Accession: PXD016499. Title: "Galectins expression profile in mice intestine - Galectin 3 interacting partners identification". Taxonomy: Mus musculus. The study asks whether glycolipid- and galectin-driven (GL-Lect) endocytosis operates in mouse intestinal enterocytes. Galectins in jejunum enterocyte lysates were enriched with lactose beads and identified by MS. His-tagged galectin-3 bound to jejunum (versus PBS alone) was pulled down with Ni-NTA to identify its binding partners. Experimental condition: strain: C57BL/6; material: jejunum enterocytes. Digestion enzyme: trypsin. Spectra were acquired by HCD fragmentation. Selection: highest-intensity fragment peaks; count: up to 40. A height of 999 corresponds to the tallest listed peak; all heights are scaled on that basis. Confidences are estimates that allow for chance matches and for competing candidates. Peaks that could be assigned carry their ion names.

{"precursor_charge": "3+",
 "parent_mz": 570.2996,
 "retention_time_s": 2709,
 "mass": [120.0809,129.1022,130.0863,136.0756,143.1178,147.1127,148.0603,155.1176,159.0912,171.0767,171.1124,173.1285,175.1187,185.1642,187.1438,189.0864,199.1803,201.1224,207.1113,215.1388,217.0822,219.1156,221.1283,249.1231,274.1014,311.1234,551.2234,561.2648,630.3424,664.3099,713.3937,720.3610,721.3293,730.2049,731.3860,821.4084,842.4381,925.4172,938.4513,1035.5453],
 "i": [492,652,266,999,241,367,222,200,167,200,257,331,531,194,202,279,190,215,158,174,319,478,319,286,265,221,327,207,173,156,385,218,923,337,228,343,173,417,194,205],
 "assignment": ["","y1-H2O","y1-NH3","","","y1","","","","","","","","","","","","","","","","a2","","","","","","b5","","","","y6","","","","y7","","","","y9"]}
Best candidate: M(ox)VSVQITLTNTSDRK
Assignment confidence: 90%
Chemical formula: C70H125N21O26S | Calculated mass: 1707.8825 Da | Backbone bonds with an ion: 5 of 14 | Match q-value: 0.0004 | From protein: AP-3 complex subunit beta-1 (Ap3b1, Q9Z1T1) | Location: 910-924 | Observed mass: 1707.877 Da
Likely also present: TDGFGIDTC(cam)R, 2+, precursor 571.25. Ions: y1 175.1187, b2 217.0822, b3 274.1014, y4 551.2234, y5 664.3099, y6 721.3293, y8 925.4172